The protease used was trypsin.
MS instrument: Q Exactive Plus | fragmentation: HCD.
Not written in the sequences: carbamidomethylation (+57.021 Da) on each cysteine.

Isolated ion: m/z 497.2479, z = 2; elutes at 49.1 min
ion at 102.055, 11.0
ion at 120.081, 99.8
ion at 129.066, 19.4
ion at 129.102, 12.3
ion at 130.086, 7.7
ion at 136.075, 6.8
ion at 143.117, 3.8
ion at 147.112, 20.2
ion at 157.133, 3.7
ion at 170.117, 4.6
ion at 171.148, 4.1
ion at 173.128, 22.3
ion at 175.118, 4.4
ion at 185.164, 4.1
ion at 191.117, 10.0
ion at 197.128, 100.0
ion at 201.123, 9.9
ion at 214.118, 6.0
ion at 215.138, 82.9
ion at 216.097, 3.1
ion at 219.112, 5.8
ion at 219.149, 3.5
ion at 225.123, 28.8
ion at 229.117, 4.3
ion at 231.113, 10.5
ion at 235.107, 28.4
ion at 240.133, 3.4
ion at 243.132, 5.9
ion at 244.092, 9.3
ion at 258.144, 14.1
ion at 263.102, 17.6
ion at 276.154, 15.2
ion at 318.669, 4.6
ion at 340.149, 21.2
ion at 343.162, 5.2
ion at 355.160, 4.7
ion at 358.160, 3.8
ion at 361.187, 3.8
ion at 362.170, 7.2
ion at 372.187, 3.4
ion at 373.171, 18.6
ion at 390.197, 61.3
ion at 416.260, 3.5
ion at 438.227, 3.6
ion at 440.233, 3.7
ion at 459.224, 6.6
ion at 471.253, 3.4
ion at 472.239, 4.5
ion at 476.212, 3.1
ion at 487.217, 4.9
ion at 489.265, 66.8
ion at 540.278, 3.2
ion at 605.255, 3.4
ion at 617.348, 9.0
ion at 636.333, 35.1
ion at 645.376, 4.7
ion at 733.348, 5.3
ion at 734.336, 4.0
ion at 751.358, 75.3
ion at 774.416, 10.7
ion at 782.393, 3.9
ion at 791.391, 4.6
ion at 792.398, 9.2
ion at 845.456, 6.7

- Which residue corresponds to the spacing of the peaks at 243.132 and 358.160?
  The distance between the peaks is 115.028, which fits the residue mass of aspartate (D), 115.027.

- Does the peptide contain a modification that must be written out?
  No, none to report.

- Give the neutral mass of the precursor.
  992.481 Da, from (m/z − 1.00728) × 2.

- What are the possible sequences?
  #1 EIDFVNEK (99%)

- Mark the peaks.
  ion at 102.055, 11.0 a1
ion at 120.081, 99.8 imm F
ion at 129.066, 19.4 ?
ion at 129.102, 12.3 y1-H2O
ion at 130.086, 7.7 y1-NH3
ion at 136.075, 6.8 ?
ion at 143.117, 3.8 ?
ion at 147.112, 20.2 y1
ion at 157.133, 3.7 ?
ion at 170.117, 4.6 ?
ion at 171.148, 4.1 ?
ion at 173.128, 22.3 ?
ion at 175.118, 4.4 ?
ion at 185.164, 4.1 ?
ion at 191.117, 10.0 ?
ion at 197.128, 100.0 ?
ion at 201.123, 9.9 int ID-CO
ion at 214.118, 6.0 int VN
ion at 215.138, 82.9 a2
ion at 216.097, 3.1 int NE-CO
ion at 219.112, 5.8 ?
ion at 219.149, 3.5 ?
ion at 225.123, 28.8 b2-H2O
ion at 229.117, 4.3 int ID
ion at 231.113, 10.5 ?
ion at 235.107, 28.4 int DF-CO
ion at 240.133, 3.4 ?
ion at 243.132, 5.9 b2
ion at 244.092, 9.3 int NE
ion at 258.144, 14.1 y2-H2O
ion at 263.102, 17.6 int DF
ion at 276.154, 15.2 y2
ion at 318.669, 4.6 y5 2+
ion at 340.149, 21.2 b3-H2O
ion at 343.162, 5.2 int VNE
ion at 355.160, 4.7 ?
ion at 358.160, 3.8 b3
ion at 361.187, 3.8 int FVN
ion at 362.170, 7.2 int DFV
ion at 372.187, 3.4 y3-H2O
ion at 373.171, 18.6 y3-NH3
ion at 390.197, 61.3 y3
ion at 416.260, 3.5 ?
ion at 438.227, 3.6 ?
ion at 440.233, 3.7 ?
ion at 459.224, 6.6 ?
ion at 471.253, 3.4 y4-H2O
ion at 472.239, 4.5 y4-NH3
ion at 476.212, 3.1 int DFVN
ion at 487.217, 4.9 b4-H2O
ion at 489.265, 66.8 y4
ion at 540.278, 3.2 ?
ion at 605.255, 3.4 ?
ion at 617.348, 9.0 ?
ion at 636.333, 35.1 y5
ion at 645.376, 4.7 ?
ion at 733.348, 5.3 y6-H2O
ion at 734.336, 4.0 y6-NH3
ion at 751.358, 75.3 y6
ion at 774.416, 10.7 ?
ion at 782.393, 3.9 ?
ion at 791.391, 4.6 ?
ion at 792.398, 9.2 ?
ion at 845.456, 6.7 ?

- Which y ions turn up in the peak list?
  y1, y2, y3, y4, y5 and y6.

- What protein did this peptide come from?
  Thioredoxin domain-containing protein (AXG93_3218s1080, A0A176WJR9), residues 702 to 709; the same sequence is also encoded elsewhere (other genes: 1).